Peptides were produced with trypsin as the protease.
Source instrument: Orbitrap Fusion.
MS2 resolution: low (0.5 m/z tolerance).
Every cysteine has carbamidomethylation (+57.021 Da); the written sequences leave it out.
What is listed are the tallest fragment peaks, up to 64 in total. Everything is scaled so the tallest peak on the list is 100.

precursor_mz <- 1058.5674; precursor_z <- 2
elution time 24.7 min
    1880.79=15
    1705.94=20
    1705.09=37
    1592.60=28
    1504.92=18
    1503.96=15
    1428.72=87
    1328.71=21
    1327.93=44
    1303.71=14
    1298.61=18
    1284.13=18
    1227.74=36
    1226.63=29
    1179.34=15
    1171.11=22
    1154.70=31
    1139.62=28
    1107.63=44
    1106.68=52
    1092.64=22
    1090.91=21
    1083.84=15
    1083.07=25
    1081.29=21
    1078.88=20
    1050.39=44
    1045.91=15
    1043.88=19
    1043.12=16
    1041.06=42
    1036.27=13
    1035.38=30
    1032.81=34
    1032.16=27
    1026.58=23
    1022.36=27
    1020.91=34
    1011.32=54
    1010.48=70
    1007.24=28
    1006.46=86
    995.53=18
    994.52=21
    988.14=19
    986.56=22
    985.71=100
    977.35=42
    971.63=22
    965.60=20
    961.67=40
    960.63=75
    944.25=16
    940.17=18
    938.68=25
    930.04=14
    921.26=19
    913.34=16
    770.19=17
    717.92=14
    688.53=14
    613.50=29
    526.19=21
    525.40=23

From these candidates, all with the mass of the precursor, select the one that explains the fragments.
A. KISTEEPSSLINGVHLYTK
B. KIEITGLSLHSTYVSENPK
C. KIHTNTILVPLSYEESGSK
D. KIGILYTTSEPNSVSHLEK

D

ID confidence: 99%
Peak assignments:
b5: 525.40
y5: 613.50
b6: 688.53
y8: 913.34
b17 2+: 921.26
b9-NH3: 960.63
b9-NH3 13C: 961.67
b18 2+ or y18-H2O 2+: 985.71
y18 2+: 994.52
y9: 1010.48
y9 13C: 1011.32
b10: 1106.68
b10 13C: 1107.63
y10: 1139.62
y11: 1226.63
y12: 1327.93
y13: 1428.72
b14: 1503.96
y15: 1705.09
y15 13C: 1705.94